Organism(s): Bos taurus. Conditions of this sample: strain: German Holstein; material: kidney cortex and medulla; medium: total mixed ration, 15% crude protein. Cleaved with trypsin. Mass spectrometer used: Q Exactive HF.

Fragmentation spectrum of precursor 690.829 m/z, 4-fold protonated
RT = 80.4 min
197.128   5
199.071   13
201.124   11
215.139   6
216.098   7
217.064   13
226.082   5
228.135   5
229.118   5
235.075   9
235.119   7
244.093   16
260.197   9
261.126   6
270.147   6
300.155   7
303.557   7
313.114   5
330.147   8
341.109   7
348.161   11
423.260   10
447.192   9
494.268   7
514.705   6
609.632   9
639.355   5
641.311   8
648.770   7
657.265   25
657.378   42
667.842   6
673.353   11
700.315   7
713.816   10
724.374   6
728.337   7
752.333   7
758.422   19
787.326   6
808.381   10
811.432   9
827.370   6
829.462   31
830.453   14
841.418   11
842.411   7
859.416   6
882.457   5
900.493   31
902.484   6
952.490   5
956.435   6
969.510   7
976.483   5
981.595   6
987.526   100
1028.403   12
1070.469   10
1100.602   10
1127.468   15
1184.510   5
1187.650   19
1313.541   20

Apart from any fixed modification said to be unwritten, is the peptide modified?
Yes, list deamidation on N1 and oxidation on M15.

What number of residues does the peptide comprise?
26 residues in total.

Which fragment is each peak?
987.526 y(9), 657.378 y(5), 900.493 y(8), 829.462 y(7), 657.265 b(13) 2+, 1313.541 b(13), 758.422 y(6), 1187.650 y(11), 244.093 b(3), 1127.468 b(11), 217.064 internal M[Oxidation]S-H2O, 1028.403 b(10), 348.161 internal IM[Oxidation]S, 201.124 internal SL, 1100.602 y(10), 423.260 y(3), 713.816 b(14) 2+, 235.075 internal M[Oxidation]S, 811.432 y(7)-H2O, 260.197 y(2), 447.192 internal GEIM[Oxidation], 330.147 internal IM[Oxidation]S-H2O, 216.098 a(3), 648.770 b(13)-NH3 2+, 494.268 y(9) 2+, 341.109 b(4)-NH3, 235.119 internal PH, 969.510 y(9)-H2O, 300.155 internal EAV, 514.705 b(10) 2+, 787.326 b(15) 2+, 724.374 y(13) 2+, 667.842 y(12) 2+, 902.484 y(17) 2+, 261.126 internal IM[Oxidation], 270.147 internal ATP, 1184.510 b(12), 228.135 internal AVG, 226.082 b(3)-H2O

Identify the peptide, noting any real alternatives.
{"N[Deamidated]GANEGFHEAVGEIM[Oxidation]SLSAATPHYLK": "90%"}

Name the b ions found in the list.
b3, b10, b11, b12, b13, b14 and b15.